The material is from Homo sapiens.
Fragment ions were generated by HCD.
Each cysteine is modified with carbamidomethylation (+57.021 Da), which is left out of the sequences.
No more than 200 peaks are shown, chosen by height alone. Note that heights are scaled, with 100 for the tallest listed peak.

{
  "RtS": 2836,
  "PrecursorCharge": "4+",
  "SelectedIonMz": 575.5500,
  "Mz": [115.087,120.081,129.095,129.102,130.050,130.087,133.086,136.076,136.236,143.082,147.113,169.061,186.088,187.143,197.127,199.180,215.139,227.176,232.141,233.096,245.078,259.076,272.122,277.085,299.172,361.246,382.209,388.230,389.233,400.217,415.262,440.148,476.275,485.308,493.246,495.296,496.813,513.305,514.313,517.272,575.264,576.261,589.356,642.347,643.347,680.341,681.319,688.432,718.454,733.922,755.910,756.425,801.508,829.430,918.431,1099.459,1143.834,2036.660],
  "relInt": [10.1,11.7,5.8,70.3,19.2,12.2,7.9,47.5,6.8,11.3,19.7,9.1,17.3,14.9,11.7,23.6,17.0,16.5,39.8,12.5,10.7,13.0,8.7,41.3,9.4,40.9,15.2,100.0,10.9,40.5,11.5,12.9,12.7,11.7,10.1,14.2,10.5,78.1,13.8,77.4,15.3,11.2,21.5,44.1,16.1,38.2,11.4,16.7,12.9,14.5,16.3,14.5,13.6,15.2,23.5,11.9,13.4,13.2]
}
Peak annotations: 129.102 (y1-H2O), 130.087 (y1-NH3), 147.113 (y1), 361.246 (y3), 382.209 (b4-H2O), 400.217 (b4), 476.275 (y4), 485.308 (a5), 495.296 (b5-H2O), 513.305 (b5), 514.313 (b5 isotope), 589.356 (y5), 642.347 (b6), 643.347 (b6 isotope), 688.432 (y6), 755.910 (y13^2), 801.508 (y7), 829.430 (y14^2), 918.431 (b8)
Best hit: KAAELEM(ox)ELNEHSLVIDTLK
Confidence in the match: 99%
Mods: oxidation on M7
Intensity explained: 40%
Cleavages seen: 11 of 19
Species: Homo sapiens
Order not shown by the fragments: K1-E4, L9-S13, T18-L19